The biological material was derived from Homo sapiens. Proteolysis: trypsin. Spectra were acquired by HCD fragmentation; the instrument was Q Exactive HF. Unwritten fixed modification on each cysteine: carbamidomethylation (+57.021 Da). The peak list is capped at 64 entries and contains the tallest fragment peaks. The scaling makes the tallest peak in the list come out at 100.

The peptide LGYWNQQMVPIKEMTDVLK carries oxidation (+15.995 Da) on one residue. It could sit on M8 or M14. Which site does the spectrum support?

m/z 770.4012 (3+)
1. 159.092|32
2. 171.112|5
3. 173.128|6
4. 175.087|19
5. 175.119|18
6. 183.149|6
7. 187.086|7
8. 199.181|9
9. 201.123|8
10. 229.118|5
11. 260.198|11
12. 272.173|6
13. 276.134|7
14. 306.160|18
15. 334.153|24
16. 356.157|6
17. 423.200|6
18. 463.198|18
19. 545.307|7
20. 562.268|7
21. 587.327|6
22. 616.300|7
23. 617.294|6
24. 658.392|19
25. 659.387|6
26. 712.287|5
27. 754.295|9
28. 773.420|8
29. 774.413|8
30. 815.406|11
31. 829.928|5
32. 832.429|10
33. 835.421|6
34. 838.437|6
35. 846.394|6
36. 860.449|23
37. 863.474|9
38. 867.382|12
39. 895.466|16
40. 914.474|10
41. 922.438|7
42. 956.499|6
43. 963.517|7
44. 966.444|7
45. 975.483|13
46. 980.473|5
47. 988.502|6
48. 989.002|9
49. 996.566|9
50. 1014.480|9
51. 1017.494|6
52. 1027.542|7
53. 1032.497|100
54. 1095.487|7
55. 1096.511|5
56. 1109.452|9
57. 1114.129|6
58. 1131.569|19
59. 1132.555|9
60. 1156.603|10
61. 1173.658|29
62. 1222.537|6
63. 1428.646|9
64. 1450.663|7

Putting the modification on M8 matches y10^2+ at 587.327, y8 at 963.517 and y10 at 1173.658; putting it on M14 does not. The site is M8, that is, LGYWNQQM[Oxidation]VPIKEMTDVLK.

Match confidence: near certain
Peak identities: 159.092 = imm(W), 171.112 = b2, 260.198 = y2, 587.327 = y10^2+, 774.413 = y13^2+, 829.928 = y14-17^2+, 835.421 = y7, 838.437 = y14^2+, 895.466 = y15^2+, 956.499 = y16-64^2+, 963.517 = y8, 988.502 = y16^2+, 989.002 = y16^2+ M+1, 1173.658 = y10